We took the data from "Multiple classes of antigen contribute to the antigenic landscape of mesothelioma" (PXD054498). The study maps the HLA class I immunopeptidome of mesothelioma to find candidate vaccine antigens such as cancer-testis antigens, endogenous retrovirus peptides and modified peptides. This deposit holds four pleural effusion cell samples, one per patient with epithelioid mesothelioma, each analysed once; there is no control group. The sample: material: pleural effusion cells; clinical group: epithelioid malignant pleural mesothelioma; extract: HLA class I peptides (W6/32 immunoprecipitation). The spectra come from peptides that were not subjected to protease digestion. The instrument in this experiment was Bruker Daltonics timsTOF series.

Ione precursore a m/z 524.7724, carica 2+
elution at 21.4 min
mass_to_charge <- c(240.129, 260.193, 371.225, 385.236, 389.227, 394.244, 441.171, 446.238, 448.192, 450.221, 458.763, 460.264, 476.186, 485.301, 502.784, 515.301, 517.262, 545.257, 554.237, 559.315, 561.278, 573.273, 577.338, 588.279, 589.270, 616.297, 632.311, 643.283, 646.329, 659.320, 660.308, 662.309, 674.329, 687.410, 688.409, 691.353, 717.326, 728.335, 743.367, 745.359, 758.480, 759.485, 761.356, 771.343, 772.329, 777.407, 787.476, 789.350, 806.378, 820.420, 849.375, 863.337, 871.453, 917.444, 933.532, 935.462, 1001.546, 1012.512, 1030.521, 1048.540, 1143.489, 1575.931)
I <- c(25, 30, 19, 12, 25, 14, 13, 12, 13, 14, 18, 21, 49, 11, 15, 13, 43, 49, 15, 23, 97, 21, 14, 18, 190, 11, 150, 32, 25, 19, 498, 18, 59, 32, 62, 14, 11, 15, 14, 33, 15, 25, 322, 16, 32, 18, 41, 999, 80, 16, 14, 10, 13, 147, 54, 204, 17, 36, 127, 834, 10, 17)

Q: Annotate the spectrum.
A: 260.193 [y2+ +KL] | 389.227 [y3+ +E] | 460.264 [y4+ +A] | 777.407 [y7+ +CTL] | 476.186 [b4+] | 589.270 [b5+ +L] | 660.308 [b6+ +A] | 789.350 [b7+ +E] | 917.444 [b8+ +K] | 371.225 [y3-H2O+] | 643.283 [b6-NH3+] | 771.343 [b7-H2O+] | 772.329 [b7-NH3+] | 450.221 [b8-H2O++] | 448.192 [a4+] | 561.278 [a5+] | 632.311 [a6+] | 761.356 [a7+] | 1048.540 [p+]

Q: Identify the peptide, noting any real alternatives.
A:
  DRCTLAEKL (0.99)

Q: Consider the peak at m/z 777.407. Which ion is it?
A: m/z 777.407 is identified as y7+, representing the last 7 residues (CTLAEKL), charge 1+.

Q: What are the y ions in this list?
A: y2, y3, y4 and y7.